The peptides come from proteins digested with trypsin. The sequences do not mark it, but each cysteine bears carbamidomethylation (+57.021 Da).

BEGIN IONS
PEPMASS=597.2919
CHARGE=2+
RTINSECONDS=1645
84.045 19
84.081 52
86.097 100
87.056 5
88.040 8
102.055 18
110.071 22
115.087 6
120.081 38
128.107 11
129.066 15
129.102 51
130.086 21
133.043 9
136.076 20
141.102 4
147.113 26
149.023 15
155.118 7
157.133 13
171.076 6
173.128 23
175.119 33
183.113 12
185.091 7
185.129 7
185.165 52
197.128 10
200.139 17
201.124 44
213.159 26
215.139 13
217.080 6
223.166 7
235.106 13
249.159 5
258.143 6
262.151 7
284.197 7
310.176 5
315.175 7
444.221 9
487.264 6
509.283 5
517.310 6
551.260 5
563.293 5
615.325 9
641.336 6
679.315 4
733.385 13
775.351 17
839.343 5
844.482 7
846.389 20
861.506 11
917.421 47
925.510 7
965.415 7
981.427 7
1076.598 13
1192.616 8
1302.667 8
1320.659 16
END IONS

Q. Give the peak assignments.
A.
Imm-Q-NH3	84.045
Imm-L/I	86.097
Imm-C(cam)	133.043
y1	175.119
a2	185.165
b2	213.159
b3	284.197
y4-CH4SO	487.264
y4	551.260
y5	679.315
y6-CH4SO	775.351
y6	839.343
y7-CH4SO	846.389
y8-CH4SO	917.421
y8	981.427

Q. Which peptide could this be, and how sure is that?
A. VIAACQTQM(+15.99)R
How sure: 99%

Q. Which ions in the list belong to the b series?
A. b2 and b3.

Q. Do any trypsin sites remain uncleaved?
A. The peptide contains none.

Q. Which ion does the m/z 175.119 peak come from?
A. The peak at m/z 175.119 is the ion y1, which here means the last residue (R), charge 1+.